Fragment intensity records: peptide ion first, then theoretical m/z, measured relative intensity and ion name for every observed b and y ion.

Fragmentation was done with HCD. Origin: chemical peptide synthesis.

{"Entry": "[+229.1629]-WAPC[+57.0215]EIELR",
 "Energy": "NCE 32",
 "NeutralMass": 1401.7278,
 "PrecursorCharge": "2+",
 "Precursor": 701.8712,
 "ms2": [[175.12, 27, "y1"], [288.20, 70, "y2"], [416.25, 48, "b1"], [458.73, 4, "y7^2"], [487.29, 67, "b2"], [530.33, 22, "y4"], [744.37, 8, "b4"], [873.41, 56, "b5"], [916.46, 100, "y7"], [986.50, 25, "b6"], [987.49, 86, "y8"], [1115.54, 89, "b7"], [1228.62, 17, "b8"]]}

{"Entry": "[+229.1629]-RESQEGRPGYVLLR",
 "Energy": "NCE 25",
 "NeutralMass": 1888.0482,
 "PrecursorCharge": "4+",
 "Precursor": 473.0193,
 "ms2": [[175.12, 60, "y1"], [258.16, 20, "b2^2"], [358.19, 80, "b7^3"], [401.29, 40, "y3"], [409.25, 20, "y7^2"], [430.23, 40, "b5^2"], [496.93, 40, "b11^3"], [500.36, 40, "y4"], [515.81, 60, "y9^2"], [534.62, 80, "b12^3"], [572.32, 100, "b13^3"], [580.33, 40, "y10^2"], [687.88, 40, "y12^2"], [801.43, 20, "b12^2"], [817.49, 40, "y7"]]}

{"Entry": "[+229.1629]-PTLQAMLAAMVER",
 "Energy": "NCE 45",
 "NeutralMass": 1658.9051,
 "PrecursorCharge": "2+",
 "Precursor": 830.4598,
 "ms2": [[175.12, 100, "y1"], [304.16, 11, "y2"], [327.22, 3, "b1"], [403.23, 9, "y3"], [428.27, 54, "b2"], [496.26, 2, "y9^2"], [534.27, 9, "y4"], [541.35, 30, "b3"], [605.31, 10, "y5"], [669.41, 49, "b4"], [676.34, 11, "y6"], [740.45, 80, "b5"], [789.43, 8, "y7"], [871.49, 53, "b6"], [920.47, 6, "y8"], [984.57, 13, "b7"], [991.51, 9, "y9"], [1055.61, 10, "b8"], [1119.56, 8, "y10"], [1126.65, 5, "b9"], [1232.65, 5, "y11"], [1333.70, 3, "y12"], [1485.80, 3, "b12"]]}

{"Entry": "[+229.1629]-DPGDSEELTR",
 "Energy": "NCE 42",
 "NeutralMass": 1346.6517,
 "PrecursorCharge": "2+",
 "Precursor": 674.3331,
 "ms2": [[175.12, 36, "y1"], [276.17, 6, "y2"], [345.20, 80, "b1"], [389.25, 16, "y3"], [442.25, 2, "b2"], [499.27, 4, "b3"], [518.29, 16, "y4"], [614.30, 30, "b4"], [647.34, 3, "y5"], [701.33, 12, "b5"], [734.37, 45, "y6"], [830.37, 19, "b6"], [849.39, 4, "y7"], [906.42, 6, "y8"], [959.42, 26, "b7"], [1003.47, 100, "y9"], [1072.50, 3, "b8"]]}

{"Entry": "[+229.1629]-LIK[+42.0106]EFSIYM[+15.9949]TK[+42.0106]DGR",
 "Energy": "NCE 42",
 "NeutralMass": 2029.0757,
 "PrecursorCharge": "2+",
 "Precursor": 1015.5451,
 "ms2": [[175.12, 14, "y1"], [232.14, 100, "y2"], [343.25, 86, "b1"], [347.17, 6, "y3"], [456.34, 37, "b2"], [517.27, 24, "y4"], [618.32, 10, "y5"], [626.44, 27, "b3"], [755.49, 32, "b4"], [902.55, 15, "b5"], [989.59, 15, "b6"], [1102.67, 4, "b7"], [1265.73, 1, "b8"]]}

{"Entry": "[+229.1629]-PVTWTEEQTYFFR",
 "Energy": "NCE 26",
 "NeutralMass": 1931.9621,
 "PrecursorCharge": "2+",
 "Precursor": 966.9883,
 "ms2": [[175.12, 36, "y1"], [322.19, 12, "y2"], [327.22, 3, "b1"], [426.29, 100, "b2"], [469.26, 17, "y3"], [527.34, 68, "b3"], [632.32, 16, "y4"], [713.42, 34, "b4"], [733.37, 11, "y5"], [814.47, 17, "b5"], [861.43, 31, "y6"], [943.51, 32, "b6"], [990.47, 28, "y7"], [1072.55, 25, "b7"], [1200.61, 8, "b8"], [1220.56, 22, "y9"], [1301.66, 7, "b9"], [1464.72, 5, "b10"]]}

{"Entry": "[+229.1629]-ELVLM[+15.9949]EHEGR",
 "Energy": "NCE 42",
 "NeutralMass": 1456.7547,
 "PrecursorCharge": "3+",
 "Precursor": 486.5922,
 "ms2": [[175.12, 15, "y1"], [232.14, 37, "y2"], [249.62, 19, "y4^2"], [359.21, 70, "b1"], [361.18, 32, "y3"], [472.30, 100, "b2"], [498.24, 27, "y4"], [571.37, 62, "b3"], [627.28, 12, "y5"], [684.45, 15, "b4"]]}